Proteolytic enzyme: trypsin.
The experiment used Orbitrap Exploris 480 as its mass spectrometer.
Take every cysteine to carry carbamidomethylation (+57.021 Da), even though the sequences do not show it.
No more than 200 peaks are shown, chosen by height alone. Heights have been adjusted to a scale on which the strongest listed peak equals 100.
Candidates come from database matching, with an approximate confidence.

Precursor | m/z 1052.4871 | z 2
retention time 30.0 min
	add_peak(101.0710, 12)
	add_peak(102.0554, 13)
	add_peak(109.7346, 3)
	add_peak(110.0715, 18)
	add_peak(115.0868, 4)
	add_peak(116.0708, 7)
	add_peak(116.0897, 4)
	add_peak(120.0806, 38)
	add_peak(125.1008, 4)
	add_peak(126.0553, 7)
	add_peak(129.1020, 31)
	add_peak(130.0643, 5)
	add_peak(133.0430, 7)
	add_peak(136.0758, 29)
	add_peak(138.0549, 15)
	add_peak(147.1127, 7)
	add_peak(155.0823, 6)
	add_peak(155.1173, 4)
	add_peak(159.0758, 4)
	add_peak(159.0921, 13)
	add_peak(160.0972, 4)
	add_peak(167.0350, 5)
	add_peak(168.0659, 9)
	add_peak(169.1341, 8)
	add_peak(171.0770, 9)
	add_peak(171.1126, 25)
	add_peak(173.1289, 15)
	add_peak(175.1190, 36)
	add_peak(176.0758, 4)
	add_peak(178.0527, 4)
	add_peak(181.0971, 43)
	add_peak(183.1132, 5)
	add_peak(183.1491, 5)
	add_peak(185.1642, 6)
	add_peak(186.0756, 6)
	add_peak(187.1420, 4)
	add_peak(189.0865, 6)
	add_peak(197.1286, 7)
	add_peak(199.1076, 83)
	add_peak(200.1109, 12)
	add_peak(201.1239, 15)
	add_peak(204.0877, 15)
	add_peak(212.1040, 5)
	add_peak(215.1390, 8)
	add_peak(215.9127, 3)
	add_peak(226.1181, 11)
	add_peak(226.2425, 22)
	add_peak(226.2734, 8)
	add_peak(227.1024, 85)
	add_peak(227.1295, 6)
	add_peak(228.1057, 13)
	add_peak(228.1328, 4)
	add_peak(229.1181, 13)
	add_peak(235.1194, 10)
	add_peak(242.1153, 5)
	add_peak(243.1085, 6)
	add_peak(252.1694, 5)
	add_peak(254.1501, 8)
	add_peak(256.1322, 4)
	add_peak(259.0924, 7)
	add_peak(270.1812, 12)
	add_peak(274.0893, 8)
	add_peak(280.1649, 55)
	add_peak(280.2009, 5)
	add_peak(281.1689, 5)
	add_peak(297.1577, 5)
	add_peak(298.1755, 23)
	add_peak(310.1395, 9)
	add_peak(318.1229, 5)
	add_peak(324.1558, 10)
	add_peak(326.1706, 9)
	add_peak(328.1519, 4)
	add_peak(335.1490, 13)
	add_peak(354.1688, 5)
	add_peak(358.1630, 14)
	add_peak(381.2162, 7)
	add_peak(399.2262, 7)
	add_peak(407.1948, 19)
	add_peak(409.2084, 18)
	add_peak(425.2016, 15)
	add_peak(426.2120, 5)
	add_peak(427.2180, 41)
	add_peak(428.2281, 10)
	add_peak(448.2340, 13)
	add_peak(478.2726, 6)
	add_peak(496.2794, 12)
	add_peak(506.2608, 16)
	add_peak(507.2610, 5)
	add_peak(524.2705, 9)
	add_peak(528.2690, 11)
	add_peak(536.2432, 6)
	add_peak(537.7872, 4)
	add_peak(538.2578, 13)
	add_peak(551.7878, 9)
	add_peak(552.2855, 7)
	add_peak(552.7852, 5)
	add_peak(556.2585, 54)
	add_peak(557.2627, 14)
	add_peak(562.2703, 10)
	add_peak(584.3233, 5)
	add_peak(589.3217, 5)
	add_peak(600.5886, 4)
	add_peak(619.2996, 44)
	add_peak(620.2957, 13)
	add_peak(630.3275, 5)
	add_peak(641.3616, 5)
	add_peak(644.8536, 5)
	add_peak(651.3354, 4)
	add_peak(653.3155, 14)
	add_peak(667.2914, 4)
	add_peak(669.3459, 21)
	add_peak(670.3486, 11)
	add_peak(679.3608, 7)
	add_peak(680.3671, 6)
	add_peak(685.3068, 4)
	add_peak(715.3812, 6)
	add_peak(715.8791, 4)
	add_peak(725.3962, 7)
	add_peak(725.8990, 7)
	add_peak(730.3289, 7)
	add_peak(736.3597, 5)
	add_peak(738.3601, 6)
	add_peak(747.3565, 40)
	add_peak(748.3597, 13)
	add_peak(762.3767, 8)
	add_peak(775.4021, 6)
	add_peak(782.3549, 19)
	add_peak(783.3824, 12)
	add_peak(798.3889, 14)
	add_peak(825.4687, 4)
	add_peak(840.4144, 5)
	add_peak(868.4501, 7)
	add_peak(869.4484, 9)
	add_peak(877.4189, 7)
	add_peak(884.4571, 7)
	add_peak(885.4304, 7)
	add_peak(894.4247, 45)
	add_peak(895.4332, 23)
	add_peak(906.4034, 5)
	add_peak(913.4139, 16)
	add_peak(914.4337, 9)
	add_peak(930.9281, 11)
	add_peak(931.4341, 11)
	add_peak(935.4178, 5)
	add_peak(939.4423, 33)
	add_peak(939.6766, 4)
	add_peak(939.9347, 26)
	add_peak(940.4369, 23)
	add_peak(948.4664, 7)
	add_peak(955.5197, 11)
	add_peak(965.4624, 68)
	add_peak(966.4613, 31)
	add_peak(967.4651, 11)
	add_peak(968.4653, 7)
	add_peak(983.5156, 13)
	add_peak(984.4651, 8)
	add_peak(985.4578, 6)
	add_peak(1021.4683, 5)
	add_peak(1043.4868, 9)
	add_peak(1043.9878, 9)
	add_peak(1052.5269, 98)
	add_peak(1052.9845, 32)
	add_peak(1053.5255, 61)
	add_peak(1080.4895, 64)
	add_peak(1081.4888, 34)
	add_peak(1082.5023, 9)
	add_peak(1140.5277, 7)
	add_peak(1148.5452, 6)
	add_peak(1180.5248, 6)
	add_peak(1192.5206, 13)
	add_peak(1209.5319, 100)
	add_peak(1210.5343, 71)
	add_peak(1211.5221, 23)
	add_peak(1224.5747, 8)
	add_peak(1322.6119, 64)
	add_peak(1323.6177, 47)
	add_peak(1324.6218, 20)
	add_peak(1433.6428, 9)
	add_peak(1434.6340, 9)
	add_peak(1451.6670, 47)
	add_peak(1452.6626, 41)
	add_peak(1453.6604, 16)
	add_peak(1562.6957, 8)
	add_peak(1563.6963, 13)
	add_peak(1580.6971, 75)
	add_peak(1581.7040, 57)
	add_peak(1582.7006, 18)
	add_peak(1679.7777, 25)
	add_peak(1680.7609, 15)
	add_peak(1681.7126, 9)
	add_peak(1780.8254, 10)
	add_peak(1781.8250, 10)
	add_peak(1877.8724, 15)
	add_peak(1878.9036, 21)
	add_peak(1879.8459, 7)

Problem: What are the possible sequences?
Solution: PEPTVEEIEDAFQGNLCR
Certainty: 99%
Other possibilities: none in contention

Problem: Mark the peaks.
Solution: 175.1190 y1 | 335.1490 y2 | 448.2340 y3 | 562.2703 y4 | 619.2996 y5 | 747.3565 y6 | 894.4247 y7 | 965.4624 y8 | 1080.4895 y9 | 1209.5319 y10 | 1322.6119 y11 | 1451.6670 y12 | 1580.6971 y13 | 1679.7777 y14 | 1780.8254 y15 | 1877.8724 y16 | 939.4423 y16(2+) | 227.1024 b2 | 324.1558 b3 | 425.2016 b4 | 524.2705 b5 | 653.3155 b6 | 782.3549 b7 | 318.1229 y2-NH3 | 730.3289 y6-NH3 | 1433.6428 y12-H2O | 1434.6340 y12-NH3 | 1562.6957 y13-H2O | 930.9281 y16-NH3(2+) | 407.1948 b4-H2O | 506.2608 b5-H2O | 877.4189 b8-H2O | 199.1076 a2 | 496.2794 a5 | 1043.4868 parent-H2O(2+) | 173.1289 internal TV-CO | 183.1132 internal TV-H2O | 201.1239 internal TV | 228.1328 internal NL | 229.1181 internal VE | 259.0924 internal EE | 280.1649 internal PTV-H2O | 298.1755 internal PTV | 310.1395 internal EPT-H2O | 328.1519 internal EPT | 358.1630 internal VEE | 427.2180 internal EPTV | 556.2585 internal PTVEE | 669.3459 internal PTVEEI | 101.0710 Imm-Q | 102.0554 Imm-E | 120.0806 Imm-F | 133.0430 Imm-C(cam) | 200.1109 a2+i | 228.1057 b2+i | 281.1689 internal PTV-H2O+i | 507.2610 b5-H2O+i | 557.2627 internal PTVEE+i | 670.3486 internal PTVEEI+i | 748.3597 y6+i | 895.4332 y7+i | 931.4341 y16-NH3(2+)+i | 966.4613 y8+i | 967.4651 y8+2i | 968.4653 y8+3i | 1043.9878 parent-H2O(2+)+i | 1081.4888 y9+i | 1210.5343 y10+i | 1323.6177 y11+i | 1324.6218 y11+2i | 1452.6626 y12+i | 1453.6604 y12+2i | 1563.6963 y13-H2O+i | 1581.7040 y13+i | 1582.7006 y13+2i | 1781.8250 y15+i

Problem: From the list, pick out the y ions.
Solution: y1, y2, y3, y4, y5, y6, y7, y8, y9, y10, y11, y12, y13, y14, y15 and y16.